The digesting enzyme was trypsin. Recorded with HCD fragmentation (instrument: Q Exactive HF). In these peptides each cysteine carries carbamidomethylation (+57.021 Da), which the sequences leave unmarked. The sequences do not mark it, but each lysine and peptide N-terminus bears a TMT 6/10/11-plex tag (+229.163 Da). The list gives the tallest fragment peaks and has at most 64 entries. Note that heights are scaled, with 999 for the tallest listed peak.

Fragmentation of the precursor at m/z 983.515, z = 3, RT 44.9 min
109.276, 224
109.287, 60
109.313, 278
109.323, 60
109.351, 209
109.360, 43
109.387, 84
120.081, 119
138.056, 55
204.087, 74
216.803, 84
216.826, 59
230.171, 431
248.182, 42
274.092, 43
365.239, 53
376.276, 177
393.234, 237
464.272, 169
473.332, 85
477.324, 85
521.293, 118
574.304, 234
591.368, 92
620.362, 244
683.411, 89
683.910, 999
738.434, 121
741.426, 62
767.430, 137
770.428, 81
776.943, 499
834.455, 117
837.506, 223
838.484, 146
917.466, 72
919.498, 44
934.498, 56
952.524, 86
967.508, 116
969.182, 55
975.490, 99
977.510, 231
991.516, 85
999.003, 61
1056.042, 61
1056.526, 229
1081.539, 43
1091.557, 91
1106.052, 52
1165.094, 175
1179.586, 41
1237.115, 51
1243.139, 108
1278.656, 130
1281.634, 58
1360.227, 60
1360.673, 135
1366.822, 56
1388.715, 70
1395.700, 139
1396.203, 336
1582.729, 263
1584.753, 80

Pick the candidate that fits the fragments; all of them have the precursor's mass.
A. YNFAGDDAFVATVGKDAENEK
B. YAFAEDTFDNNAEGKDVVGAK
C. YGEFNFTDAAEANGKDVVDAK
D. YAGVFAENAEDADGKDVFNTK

(D)

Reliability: confident, 99%
Marked peaks: 376.28: y(1), 477.32: y(2), 591.37: y(3), 738.43: y(4), 837.51: y(5), 952.52: y(6), 1366.82: y(8), 683.91: y(8)(2+), 741.43: y(9)(2+), 776.94: y(10)(2+), 834.46: y(11)(2+), 934.50: y(13)(2+), 991.52: y(14)(2+), 1056.04: y(15)(2+), 1091.56: y(16)(2+), 1165.09: y(17)(2+), 1243.14: y(19)(2+), 1278.66: y(20)(2+), 393.23: b(1), 464.27: b(2), 521.29: b(3), 620.36: b(4), 767.43: b(5), 967.51: b(7), 1281.63: b(10), 1582.73: b(13), 999.00: b(15)(2+), 1056.53: b(16)(2+), 1106.05: b(17)(2+), 1179.59: b(18)(2+), 365.24: a(1), 977.51: prec-H2O(3+), 120.08: Imm-F, 230.17: whole tag